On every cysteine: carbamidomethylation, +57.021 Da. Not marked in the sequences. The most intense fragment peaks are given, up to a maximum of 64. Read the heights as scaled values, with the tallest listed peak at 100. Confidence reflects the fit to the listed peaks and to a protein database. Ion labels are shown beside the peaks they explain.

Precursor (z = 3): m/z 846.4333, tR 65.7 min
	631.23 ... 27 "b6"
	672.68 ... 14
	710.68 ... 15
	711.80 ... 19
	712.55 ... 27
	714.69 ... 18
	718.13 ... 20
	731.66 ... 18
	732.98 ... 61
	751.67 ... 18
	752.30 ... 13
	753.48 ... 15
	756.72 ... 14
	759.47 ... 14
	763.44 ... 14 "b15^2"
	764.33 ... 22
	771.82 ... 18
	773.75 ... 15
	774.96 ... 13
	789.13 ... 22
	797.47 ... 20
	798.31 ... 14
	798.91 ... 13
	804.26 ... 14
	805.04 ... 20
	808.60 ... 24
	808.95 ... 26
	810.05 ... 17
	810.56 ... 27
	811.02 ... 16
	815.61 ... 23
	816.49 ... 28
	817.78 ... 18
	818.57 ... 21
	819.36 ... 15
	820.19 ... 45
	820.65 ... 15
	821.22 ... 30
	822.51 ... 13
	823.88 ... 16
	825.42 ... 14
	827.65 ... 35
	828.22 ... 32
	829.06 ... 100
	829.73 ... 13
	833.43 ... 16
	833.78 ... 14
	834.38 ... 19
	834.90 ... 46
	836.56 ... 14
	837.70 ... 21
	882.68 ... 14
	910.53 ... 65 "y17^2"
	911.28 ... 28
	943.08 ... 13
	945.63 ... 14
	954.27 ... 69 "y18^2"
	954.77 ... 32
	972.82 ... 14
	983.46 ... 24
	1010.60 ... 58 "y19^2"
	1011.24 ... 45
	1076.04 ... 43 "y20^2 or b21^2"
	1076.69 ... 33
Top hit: SDALMLSGESAMGQFPDKALTVLR, 0.90
Modified residues: none | Chemical formula: C109H181N29O36S2 | Share of listed intensity explained: 17% | Cleavages seen: 4 of 23 | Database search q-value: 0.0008 | Measured neutral mass: 2536.278 Da | Stretches of unproven order: S1-M5, G8-F15, P16-R24

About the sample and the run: Material from Arabidopsis thaliana was analysed. The study searches for proteins interacting with ARGONAUTE 1 (AGO1) in Arabidopsis seedlings grown under copper deficiency or copper sufficiency. Twin-Strep-tagged AGO1 complexes from independent transgenic lines were affinity purified and identified by tandem MS, with a TST-GFP line as a control for nonspecific binding. The peptides result from digestion with trypsin. The spectra come from Orbitrap Fusion, and fragmentation was by CID. Expect fragment mass errors of up to 0.5 m/z.